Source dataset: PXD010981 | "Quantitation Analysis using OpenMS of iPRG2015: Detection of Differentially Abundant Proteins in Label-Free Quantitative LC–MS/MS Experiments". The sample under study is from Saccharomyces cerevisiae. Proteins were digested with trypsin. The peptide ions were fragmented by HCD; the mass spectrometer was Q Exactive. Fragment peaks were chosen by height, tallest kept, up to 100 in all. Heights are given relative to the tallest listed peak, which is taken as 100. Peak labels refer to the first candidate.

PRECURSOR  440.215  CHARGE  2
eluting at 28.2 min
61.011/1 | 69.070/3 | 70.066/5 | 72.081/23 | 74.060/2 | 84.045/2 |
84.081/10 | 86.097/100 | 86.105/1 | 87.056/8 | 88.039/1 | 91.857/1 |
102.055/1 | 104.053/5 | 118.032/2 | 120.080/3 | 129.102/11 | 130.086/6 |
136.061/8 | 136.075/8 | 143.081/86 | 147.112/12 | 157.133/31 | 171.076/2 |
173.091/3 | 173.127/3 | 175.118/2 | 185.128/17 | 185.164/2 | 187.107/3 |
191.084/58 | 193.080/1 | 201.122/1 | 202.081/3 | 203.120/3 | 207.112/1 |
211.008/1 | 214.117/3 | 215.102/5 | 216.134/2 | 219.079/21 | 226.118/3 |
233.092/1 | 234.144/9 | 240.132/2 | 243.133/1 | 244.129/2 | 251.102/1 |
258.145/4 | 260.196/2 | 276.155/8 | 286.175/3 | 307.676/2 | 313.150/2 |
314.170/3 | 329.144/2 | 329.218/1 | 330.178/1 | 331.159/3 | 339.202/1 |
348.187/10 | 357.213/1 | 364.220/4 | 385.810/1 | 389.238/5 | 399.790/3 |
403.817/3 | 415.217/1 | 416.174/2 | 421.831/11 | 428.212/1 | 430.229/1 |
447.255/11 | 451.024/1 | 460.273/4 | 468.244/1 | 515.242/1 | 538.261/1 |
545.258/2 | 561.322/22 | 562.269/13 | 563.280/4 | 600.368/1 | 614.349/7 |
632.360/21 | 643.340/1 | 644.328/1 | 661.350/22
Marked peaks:
* 147.112 = y1 +K
* 234.144 = y2 +S
* 348.187 = y3 +N
* 447.255 = y4 +V
* 661.350 = y6 +VD
* 219.079 = b2 +SM
* 129.102 = y1-H2O
* 130.086 = y1-NH3
* 216.134 = y2-H2O
* 330.178 = y3-H2O
* 331.159 = y3-NH3
* 430.229 = y4-NH3
* 545.258 = y5-NH3
* 643.340 = y6-H2O
* 644.328 = y6-NH3
* 191.084 = a2
* 314.170 = internal VDV
* 329.144 = internal DVN
* 416.174 = internal DVNS
* 428.212 = internal VDVN
* 72.081 = immonium V
* 84.081 = immonium K-NH3
* 87.056 = immonium N
* 88.039 = immonium D
* 104.053 = immonium M
Peptide: SMVDVNSK
Probability: 0.99
Modifications: none | Intensity explained: 34% | Protein match: EH domain-containing and endocytosis protein 1 (EDE1, P34216) | Protein positions: 744-751